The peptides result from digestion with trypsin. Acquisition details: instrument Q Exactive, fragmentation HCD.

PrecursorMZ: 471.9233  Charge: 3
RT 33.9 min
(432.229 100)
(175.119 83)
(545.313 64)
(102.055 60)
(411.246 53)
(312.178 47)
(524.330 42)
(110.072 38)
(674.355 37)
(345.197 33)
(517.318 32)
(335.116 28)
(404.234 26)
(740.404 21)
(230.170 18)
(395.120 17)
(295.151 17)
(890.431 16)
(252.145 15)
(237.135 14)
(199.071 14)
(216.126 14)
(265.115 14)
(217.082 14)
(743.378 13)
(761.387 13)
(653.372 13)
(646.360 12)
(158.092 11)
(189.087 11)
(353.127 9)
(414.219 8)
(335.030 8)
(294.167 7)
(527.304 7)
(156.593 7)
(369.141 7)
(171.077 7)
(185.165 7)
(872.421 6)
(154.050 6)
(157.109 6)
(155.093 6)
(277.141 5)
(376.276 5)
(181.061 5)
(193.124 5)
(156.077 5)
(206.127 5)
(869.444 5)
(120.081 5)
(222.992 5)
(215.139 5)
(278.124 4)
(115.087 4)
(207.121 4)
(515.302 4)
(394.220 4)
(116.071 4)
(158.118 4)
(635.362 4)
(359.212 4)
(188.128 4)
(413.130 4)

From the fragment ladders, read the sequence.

Precursor (3+) at m/z 471.9233: neutral mass 1412.748 Da.

y series read C-terminus first; origin at water plus a proton (19.018):
y1 175.119: +156.101 = R
y2 312.178: +137.059 = H
y3 411.246: +99.068 = V
y4 524.330: +113.084 = L/I
y5 653.372: +129.042 = E
y6 740.404: +87.032 = S
y7 869.444: +129.040 = E
Whole peptide (MH+) minus the last y ion: 544.31 = a gap (residues unknown)

b-ion ladder, read starting at the N-terminus, from a single proton (1.007):
b1 345.197: +344.190 = D with the terminal +229.16
b2 432.229: +87.032 = S
b3 545.313: +113.084 = L/I
b4 674.355: +129.042 = E
b5 761.387: +87.032 = S
b6 890.431: +129.044 = E

Peptide matched to the spectrum: [TMT6plex]-DSLESELVHR, computed mass 1412.746 Da. Caveat: nothing in these steps tells L from I.

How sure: confident
Peak assignments: {"imm. E": 102.055, "imm. H": 110.072, "y2(2+)": 156.593, "y1-H2O": 157.109, "y1-NH3": 158.092, "y1": 175.119, "int ES-CO": 189.087, "int ES-H2O": 199.071, "y3(2+)": 206.127, "int ES": 217.082, "cleaved tag": 230.170, "int VH": 237.135, "y2-H2O": 294.167, "y2-NH3": 295.151, "y2": 312.178, "b1": 345.197, "y3-NH3": 394.220, "a2": 404.234, "y3": 411.246, "b2-H2O": 414.219, "b2": 432.229, "a3": 517.318, "y4": 524.330, "b3-H2O": 527.304, "b3": 545.313, "y5-H2O": 635.362, "a4": 646.360, "y5": 653.372, "b4": 674.355, "y6": 740.404, "b5-H2O": 743.378, "b5": 761.387, "y7": 869.444, "b6-H2O": 872.421, "b6": 890.431}